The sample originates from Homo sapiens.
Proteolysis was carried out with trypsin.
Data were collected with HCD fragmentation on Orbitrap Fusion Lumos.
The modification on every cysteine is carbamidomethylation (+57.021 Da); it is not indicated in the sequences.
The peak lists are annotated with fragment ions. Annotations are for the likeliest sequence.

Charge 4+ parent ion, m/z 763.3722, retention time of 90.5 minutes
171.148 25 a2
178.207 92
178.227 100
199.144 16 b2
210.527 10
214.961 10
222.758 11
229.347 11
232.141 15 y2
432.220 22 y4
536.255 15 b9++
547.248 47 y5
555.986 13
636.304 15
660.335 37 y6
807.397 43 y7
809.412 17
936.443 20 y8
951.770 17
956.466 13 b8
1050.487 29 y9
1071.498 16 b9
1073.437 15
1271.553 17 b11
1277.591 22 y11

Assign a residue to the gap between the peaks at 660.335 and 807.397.
The gap comes to 147.062. The residue that fits is phenylalanine (F), residue mass 147.068.

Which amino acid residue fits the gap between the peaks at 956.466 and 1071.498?
gap=115.032; residue=aspartate (D); residue mass=115.027

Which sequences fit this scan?
VVCRDPTQDAEFLK(+114.04)NLNEFLDAEGR - 0.99